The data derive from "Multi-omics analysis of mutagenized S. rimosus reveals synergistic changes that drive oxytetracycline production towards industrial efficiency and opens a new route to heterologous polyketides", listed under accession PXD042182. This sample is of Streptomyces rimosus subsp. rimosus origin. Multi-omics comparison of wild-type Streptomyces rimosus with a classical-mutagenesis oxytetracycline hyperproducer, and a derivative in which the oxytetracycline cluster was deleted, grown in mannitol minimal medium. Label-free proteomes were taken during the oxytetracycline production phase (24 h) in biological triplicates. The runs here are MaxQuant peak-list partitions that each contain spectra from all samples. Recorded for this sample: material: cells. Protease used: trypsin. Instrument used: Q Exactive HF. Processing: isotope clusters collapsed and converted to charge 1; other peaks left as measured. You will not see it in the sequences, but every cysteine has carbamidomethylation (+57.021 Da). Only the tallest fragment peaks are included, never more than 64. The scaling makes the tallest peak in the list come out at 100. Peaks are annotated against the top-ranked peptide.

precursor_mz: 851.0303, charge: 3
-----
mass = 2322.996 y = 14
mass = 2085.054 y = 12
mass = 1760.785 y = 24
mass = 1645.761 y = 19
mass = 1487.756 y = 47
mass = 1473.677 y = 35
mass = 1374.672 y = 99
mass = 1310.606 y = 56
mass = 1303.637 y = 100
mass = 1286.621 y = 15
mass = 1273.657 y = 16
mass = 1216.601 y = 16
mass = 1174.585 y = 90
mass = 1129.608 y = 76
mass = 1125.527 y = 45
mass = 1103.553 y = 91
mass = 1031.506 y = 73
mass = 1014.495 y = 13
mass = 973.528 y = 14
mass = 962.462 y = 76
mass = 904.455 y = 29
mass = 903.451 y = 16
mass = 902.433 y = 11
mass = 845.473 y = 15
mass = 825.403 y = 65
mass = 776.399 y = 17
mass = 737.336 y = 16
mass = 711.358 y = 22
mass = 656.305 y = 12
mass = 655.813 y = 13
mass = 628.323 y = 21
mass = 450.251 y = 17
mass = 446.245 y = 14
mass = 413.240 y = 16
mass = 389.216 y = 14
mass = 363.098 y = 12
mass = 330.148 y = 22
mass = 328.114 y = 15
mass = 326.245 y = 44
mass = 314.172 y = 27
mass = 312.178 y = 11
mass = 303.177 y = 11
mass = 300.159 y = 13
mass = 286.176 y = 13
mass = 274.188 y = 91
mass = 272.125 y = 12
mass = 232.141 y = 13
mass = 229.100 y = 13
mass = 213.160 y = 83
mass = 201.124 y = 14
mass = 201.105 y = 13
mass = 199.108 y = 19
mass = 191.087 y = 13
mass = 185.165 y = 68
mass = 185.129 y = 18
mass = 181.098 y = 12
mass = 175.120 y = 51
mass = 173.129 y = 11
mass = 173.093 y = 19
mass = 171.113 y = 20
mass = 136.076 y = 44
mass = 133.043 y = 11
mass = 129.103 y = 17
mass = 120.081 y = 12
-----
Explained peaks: {"120.081": "F immonium", "133.043": "C(cam) immonium", "136.076": "Y immonium", "175.120": "y1+", "201.105": "a2+", "229.100": "b2+", "232.141": "y2+", "303.177": "y3+", "330.148": "b3+", "363.098": "int CSD", "450.251": "y4+", "655.813": "y11++", "711.358": "y6+", "737.336": "y12++", "825.403": "y7+", "962.462": "y8+", "1125.527": "y9+", "1310.606": "y11+", "1473.677": "y12+", "1645.761": "y14+", "1760.785": "y15+", "2322.996": "y20+"}
Candidate sequences:
1. MPTCSDVDTAYGQYHNNFFAGR, confident
PTMs: only the fixed ones
Formula: C110H155N31O36S2
Monoisotopic mass: 2550.0692 Da
Precursor mass error: -0.1 ppm
Share of listed intensity explained: 31%
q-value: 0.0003
From protein: Uncharacterized protein (SRIMR7_02230, A0ABY3YT52)
Order not shown by the fragments: M1-P2, C4-V7, T9-A10, G12-Q13, N17-F18